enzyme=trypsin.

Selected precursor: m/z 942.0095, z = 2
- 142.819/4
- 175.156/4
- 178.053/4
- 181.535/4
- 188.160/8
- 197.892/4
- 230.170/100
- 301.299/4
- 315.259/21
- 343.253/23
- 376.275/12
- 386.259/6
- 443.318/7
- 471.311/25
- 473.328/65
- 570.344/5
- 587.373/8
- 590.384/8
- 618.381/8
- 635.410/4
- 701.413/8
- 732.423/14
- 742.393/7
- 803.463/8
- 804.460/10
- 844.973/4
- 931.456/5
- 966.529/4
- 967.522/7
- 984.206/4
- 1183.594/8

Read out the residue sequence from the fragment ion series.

The neutral mass is 1882.004 Da for the 2+ precursor at m/z 942.0095.

y ladder as read from the C-terminus, with water plus a proton (19.018) as the base:
y1 376.275: +357.257 = K(+229.16)
y2 473.328: +97.053 = P
y3 587.373: +114.045 = N
y4 701.413: +114.040 = N
What is left from the last y ion to MH+: 1181.60 = an unresolved gap

b series | from N-terminus | start H+ (1.007):
b1 343.253: +342.246 = L/I with the terminal +229.16
b2 471.311: +128.058 = Q
b3 618.381: +147.070 = F
b4 732.423: +114.042 = N
b5 803.463: +71.040 = A
b6 966.529: +163.066 = Y

Given the precursor mass, the b ion at 966.529 and the y ion at 701.413 break bonds that are 216.08 apart: a gap that could be D + T, or E + S

Putting the steps together: [+229.1629]-LQFNAY(216.08 Da)NNPK[+229.1629]. This is not a full sequence. Any L could be I.

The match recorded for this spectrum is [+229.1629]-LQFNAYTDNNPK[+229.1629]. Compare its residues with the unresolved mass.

- TD: calculated 216.075, observed 216.08
Its calculated mass is 1881.999 Da, and the precursor gives 1882.004.

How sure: 0.99
Identified fragments: [(230.170, "tag ion"), (473.328, "y(2)"), (471.311, "b(2)"), (343.253, "b(1)"), (315.259, "a(1)"), (732.423, "b(4)"), (376.275, "y(1)"), (618.381, "b(3)"), (701.413, "y(4)"), (590.384, "a(3)"), (803.463, "b(5)"), (587.373, "y(3)"), (443.318, "a(2)"), (570.344, "y(3)-NH3"), (966.529, "b(6)")]